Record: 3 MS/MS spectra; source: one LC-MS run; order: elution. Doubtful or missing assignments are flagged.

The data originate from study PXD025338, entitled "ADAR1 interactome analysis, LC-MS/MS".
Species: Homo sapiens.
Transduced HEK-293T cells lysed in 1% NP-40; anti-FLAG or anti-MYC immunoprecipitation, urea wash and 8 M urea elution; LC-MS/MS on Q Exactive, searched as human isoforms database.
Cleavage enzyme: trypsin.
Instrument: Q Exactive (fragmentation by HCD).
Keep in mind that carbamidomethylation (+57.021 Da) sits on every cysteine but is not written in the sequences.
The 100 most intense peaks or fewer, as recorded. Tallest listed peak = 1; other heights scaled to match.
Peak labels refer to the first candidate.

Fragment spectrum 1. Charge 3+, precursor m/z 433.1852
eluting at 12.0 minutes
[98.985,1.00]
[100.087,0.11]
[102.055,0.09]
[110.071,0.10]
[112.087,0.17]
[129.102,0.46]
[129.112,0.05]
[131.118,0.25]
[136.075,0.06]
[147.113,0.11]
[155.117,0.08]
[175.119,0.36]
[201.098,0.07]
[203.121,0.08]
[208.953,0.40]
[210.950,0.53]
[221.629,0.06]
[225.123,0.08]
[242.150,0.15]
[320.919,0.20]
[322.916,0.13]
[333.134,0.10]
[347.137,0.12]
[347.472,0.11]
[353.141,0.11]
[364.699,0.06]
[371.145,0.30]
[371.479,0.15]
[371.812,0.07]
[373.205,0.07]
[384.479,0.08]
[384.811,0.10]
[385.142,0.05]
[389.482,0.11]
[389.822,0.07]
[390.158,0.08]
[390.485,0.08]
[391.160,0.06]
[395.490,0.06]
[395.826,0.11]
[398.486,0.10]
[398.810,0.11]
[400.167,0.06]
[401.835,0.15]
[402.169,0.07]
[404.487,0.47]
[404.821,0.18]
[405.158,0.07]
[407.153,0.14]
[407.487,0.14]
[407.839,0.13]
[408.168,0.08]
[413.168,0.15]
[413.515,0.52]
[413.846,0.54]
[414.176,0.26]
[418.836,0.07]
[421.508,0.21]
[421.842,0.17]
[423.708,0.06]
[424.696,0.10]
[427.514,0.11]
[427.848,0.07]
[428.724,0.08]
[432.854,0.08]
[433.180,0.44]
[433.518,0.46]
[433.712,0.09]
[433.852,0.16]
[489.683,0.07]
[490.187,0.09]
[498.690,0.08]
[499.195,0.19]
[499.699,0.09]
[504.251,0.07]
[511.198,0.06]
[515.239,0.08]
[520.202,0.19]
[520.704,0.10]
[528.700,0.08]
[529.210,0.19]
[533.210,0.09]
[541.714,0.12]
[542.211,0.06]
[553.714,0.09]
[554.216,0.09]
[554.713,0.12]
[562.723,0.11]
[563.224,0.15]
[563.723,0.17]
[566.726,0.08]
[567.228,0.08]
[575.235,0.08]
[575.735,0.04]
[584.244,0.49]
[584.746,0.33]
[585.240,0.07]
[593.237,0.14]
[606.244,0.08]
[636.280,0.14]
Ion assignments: 102.055 = E immonium | 112.087 = R-NH3 immonium | 129.112 = R immonium | 175.119 = y1 | 221.629 = y3-H2O 2+ | 225.123 = b2-NH3 | 242.150 = b2 | 364.699 = y5-NH3 2+ | 373.205 = y5 2+ | 395.490 = y8 3+ | 427.514 = parent-NH3 3+ | 427.848 = parent-NH3 3+ isotope | 428.724 = y6-H2O 2+ | 528.700 = y7 2+ | 553.714 = b8-NH3 2+ | 554.216 = b8-NH3 2+ isotope
Call: LQEEERERR + an iron(III) ion in place of three protons (+52.911 Da) (site open)
ID confidence: 0.40
Next best: another sequence or form (0.60)
Neutral mass: 1296.534 Da

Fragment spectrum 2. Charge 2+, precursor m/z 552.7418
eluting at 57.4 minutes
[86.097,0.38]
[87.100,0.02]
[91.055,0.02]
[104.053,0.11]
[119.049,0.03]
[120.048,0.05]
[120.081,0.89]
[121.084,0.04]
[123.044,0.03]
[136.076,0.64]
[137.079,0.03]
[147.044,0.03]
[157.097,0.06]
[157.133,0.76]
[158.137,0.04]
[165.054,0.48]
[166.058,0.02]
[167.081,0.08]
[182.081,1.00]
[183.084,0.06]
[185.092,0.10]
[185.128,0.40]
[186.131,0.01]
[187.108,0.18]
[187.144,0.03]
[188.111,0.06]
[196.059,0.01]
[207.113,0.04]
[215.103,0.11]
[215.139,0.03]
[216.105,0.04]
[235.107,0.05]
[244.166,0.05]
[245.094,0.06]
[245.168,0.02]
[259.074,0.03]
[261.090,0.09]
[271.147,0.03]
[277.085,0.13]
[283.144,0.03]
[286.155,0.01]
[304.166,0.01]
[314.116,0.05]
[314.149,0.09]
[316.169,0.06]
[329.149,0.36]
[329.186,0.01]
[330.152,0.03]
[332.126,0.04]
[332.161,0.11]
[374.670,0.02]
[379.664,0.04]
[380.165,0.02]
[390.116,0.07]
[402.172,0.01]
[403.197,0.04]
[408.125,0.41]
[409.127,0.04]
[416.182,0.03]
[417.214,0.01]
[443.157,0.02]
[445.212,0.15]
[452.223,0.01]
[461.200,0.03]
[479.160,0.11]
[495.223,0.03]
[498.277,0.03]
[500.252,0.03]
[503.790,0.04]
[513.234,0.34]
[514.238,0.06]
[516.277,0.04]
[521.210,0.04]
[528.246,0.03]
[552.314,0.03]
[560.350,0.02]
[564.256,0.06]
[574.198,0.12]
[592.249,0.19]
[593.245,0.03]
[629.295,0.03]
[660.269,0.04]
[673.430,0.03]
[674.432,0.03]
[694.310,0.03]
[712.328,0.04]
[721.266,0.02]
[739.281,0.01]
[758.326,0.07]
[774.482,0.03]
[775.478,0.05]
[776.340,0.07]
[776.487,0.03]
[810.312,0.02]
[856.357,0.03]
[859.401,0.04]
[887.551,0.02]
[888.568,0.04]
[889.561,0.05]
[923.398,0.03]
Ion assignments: 86.097 = L/I immonium | 87.100 = L/I immonium isotope | 104.053 = M immonium | 120.081 = F immonium | 121.084 = F immonium isotope | 136.076 = Y immonium | 137.079 = Y immonium isotope | 157.097 = PS-CO internal | 157.133 = a2 | 158.137 = a2 isotope | 167.081 = PS-H2O internal | 182.081 = y1 | 183.084 = y1 isotope | 185.092 = PS internal | 185.128 = b2 | 186.131 = b2 isotope | 207.113 = SF-CO internal | 235.107 = SF internal | 245.094 = M(+15.99)P internal | 259.074 = EM(+15.99)-H2O internal | 261.090 = ME internal | 277.085 = EM(+15.99) internal | 314.116 = M(+15.99)PS-H2O internal | 314.149 = PSF-H2O internal | 316.169 = b3 | 329.149 = y2 | 330.152 = y2 isotope | 332.126 = M(+15.99)PS internal | 332.161 = PSF internal | 390.116 = MEM(+15.99)-H2O internal | 408.125 = MEM(+15.99) internal | 409.127 = MEM(+15.99) internal isotope | 416.182 = y3 | 417.214 = a4 | 445.212 = b4 | 495.223 = y4-H2O | 513.234 = y4 | 514.238 = y4 isotope | 521.210 = IMEM(+15.99) internal | 528.246 = b5-CH4SO | 592.249 = b5 | 660.269 = y5 | 712.328 = b7-CH4SO | 758.326 = b7-H2O | 856.357 = y7-CH4SO | 859.401 = b8-CH4SO | 923.398 = b8
Call: AIMEM(+15.99)PSFY
ID confidence: 0.99
Next best: nothing close
Formula: C50H73N9O15S2
Matched intensity: 75%
Backbone bonds with an ion: 7 of 8
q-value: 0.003
Taxon: Homo sapiens
Neutral mass: 1103.469 Da
Order not fixed by the main ion series: A1-I2

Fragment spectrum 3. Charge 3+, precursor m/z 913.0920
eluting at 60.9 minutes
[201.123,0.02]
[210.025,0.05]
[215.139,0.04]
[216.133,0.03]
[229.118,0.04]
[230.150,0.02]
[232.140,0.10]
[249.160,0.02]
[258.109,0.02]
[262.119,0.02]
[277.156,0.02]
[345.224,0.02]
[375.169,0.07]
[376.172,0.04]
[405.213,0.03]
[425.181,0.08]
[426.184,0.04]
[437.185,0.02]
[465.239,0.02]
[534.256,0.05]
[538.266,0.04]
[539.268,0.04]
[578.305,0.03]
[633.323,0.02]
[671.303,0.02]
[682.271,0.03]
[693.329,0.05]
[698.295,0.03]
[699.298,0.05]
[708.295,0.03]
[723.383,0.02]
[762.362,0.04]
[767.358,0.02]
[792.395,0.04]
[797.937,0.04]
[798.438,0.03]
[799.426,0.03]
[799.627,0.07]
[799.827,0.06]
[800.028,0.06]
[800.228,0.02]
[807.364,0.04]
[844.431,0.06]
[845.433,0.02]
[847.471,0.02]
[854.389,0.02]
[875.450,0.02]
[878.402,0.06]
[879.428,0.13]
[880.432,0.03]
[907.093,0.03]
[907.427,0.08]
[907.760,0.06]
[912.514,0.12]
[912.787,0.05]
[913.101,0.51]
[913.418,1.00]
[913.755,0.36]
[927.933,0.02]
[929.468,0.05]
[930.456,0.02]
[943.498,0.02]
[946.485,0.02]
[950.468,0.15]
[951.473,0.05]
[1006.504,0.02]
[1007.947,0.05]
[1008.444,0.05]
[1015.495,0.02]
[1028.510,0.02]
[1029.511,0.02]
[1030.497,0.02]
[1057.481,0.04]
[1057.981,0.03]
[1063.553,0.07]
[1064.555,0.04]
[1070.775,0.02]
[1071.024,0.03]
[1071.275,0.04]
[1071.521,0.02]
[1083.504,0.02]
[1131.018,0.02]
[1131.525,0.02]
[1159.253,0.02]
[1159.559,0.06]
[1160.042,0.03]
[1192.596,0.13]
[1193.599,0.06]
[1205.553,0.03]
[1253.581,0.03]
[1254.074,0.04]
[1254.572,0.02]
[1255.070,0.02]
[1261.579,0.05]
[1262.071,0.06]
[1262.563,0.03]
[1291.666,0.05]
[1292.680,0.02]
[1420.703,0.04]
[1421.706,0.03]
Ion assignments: 216.133 = b2 | 232.140 = y2 | 262.119 = GFG internal | 708.295 = y6 | 723.383 = b7 | 767.358 = y14 2+ | 807.364 = y7 | 854.389 = y16 2+ | 878.402 = y8 | 907.093 = parent-H2O 3+ | 907.427 = parent-NH3 3+ | 907.760 = parent-NH3 3+ isotope | 927.933 = y17 2+ | 1006.504 = y9 | 1007.947 = y18 2+ | 1008.444 = y18 2+ isotope | 1015.495 = b19 2+ | 1030.497 = b9 | 1057.481 = y19 2+ | 1057.981 = y19 2+ isotope | 1131.018 = y20 2+ | 1131.525 = y20 2+ isotope | 1253.581 = b23 2+ | 1254.074 = b23 2+ isotope | 1254.572 = b23 2+ 2nd isotope | 1255.070 = b23 2+ 3rd isotope | 1261.579 = y23 2+ | 1262.071 = y23 2+ isotope | 1262.563 = y23 2+ 2nd isotope
Call: SKGFGFVCFSSPEEATKAVTEMN(+0.98)GR
ID confidence: 0.98
Next best: nothing close
Formula: C118H181N31O40S2
Matched intensity: 18%
Backbone bonds with an ion: 12 of 24
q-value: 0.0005
Neutral mass: 2736.254 Da
Order not fixed by the main ion series: S1-K2, G3-G5, P12-T16, T20-N23, G24-R25